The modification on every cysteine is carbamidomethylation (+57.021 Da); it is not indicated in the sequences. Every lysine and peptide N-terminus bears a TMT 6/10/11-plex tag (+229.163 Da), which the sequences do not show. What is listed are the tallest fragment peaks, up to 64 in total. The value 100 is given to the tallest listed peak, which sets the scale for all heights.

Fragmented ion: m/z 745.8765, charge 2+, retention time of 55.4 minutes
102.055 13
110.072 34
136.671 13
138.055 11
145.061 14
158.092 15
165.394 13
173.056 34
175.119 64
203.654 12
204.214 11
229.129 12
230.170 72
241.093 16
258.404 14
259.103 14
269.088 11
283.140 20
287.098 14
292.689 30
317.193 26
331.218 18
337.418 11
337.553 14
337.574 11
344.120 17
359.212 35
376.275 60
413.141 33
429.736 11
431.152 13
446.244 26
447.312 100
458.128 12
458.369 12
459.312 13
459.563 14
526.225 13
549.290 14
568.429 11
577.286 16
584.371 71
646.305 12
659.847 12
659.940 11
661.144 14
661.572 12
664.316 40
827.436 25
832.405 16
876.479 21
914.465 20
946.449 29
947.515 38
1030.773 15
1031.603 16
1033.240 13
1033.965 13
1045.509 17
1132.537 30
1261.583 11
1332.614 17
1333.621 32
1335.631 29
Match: ESMSPANVEAAR 0.99
Modifications: only the fixed ones; Error: -0.9 ppm; Cleavages seen: 9 of 11; Taxon: Mus musculus; Observed mass: 1489.738 Da; Order taken from the database: P5-A6
Peak labels: 102.055: immonium E; 158.092: y1-NH3; 175.119: y1; 229.129: y2-NH3; 230.170: tag ion; 283.140: internal PAN; 317.193: y3; 331.218: a1; 359.212: b1; 446.244: b2; 549.290: a3; 577.286: b3; 646.305: b4-H2O; 664.316: b4; 827.436: y8; 832.405: b6; 914.465: y9; 946.449: b7; 1045.509: b8; 1132.537: y11

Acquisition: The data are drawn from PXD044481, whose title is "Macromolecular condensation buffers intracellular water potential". Species sampled: Mus musculus. The sample: material: primary lung fibroblasts; tmt channels: control, hypoosmotic, hyperosmotic, low temperature, high temperature (duplicates) mixed in one run. Digestion enzyme: trypsin. Fragmentation was carried out by HCD, with Q Exactive as the instrument.